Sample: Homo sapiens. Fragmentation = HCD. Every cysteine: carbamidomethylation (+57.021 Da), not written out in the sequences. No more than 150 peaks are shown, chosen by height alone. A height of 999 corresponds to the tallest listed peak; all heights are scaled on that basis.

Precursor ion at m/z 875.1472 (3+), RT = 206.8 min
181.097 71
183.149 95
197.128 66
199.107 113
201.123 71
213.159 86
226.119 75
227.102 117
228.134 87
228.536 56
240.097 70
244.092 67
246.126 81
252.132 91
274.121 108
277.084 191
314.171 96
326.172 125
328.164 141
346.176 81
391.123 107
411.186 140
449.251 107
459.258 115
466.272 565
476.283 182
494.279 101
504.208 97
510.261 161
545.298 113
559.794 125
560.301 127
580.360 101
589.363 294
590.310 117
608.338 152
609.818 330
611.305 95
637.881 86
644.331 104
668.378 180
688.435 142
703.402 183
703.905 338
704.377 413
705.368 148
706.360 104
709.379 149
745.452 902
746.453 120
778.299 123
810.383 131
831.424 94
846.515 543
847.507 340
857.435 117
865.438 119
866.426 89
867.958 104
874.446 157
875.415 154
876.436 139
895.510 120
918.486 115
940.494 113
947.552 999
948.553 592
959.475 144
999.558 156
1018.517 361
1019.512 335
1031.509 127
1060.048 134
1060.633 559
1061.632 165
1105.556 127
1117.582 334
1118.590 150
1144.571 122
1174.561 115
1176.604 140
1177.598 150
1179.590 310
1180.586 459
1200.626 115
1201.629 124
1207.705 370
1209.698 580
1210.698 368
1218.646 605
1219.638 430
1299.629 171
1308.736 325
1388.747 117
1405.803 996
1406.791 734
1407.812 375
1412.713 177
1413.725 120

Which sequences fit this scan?
GPPVKEPPTDVTPTFLTTGVLSTLR
Probability: 0.99

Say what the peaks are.
181.10 int PT-H2O | 197.13 int PV | 199.11 int PT | 201.12 int VT | 213.16 int VL | 227.10 int EP | 252.13 b3 | 328.16 int PTF-H2O | 346.18 int PTF | 411.19 int PPTD | 459.26 y4-NH3 | 476.28 y4 | 589.36 y5 | 608.34 b6 | 609.82 b12++ | 611.31 int PPTDVT | 688.44 y6 | 703.40 y13++ | 745.45 y7 | 746.45 y7 isotope | 846.52 y8 | 947.55 y9 | 948.55 y9 isotope | 999.56 y19-H2O++ | 1018.52 b10 | 1019.51 b10 isotope | 1060.63 y10 | 1061.63 y10 isotope | 1117.58 b11 | 1118.59 b11 isotope | 1200.63 b12-H2O | 1201.63 b12-NH3 | 1207.71 y11 | 1218.65 b12 | 1308.74 y12 | 1388.75 y13-NH3 | 1405.80 y13

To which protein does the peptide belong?
GMP synthase [glutamine-hydrolyzing] (GMPS, P49915), residues 565 to 589.

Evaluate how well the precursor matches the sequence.
The calculated m/z equals 875.1496; accordingly, the error equals -2.7 ppm.